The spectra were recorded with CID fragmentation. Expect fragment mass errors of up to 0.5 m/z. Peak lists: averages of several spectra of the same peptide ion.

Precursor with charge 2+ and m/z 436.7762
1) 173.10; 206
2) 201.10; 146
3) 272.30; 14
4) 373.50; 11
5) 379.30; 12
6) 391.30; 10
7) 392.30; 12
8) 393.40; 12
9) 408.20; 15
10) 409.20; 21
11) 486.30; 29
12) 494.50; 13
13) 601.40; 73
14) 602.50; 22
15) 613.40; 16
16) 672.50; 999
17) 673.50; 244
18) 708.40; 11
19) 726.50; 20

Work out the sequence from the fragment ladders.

Precursor m/z 436.7762 at 2+ works out to 871.538 Da neutral mass.

The y ions, taken from the C-terminus, build up from water plus a proton (19.018):
y(n) 486.30: +467.28 = a gap, not read here
y(n) 601.40: +115.10 = D
y(n) 672.50: +71.10 = A
Remainder from the last y ion to MH+: 200.05 = a gap consistent with A + E, or C + P, or L/I + S, or T + V

b series, reading in from the N-terminus, initial value a proton (1.007):
b2 201.10: +200.09 = a gap consistent with A + E, or C + P, or L/I + S, or T + V
b(n) 613.40: +412.30 = a gap, not read here
b(n) 726.50: +113.10 = L/I
MH+ less water exceeds the last b ion by 128.03, corresponding to K/Q

b 613.40 plus y 486.30 differs from the neutral mass plus two protons by 226.15 = a gap consistent with E + P, or L/I + L/I

From these steps alone: (200.09 Da)AD(226.15 Da)L(K/Q). Mass does not tell L from I, so L stands for either.

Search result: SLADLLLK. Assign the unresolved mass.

SL weighs 200.116, for the gap of 200.09.
LL weighs 226.168, for the gap of 226.15.
Calculated mass 871.538 Da; observed 871.538 Da.

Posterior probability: 99%
Explained peaks: 173.10 a2, 201.10 b2, 486.30 y4, 601.40 y5, 602.50 y5 iso1, 613.40 b6, 672.50 y6, 673.50 y6 iso1, 726.50 b7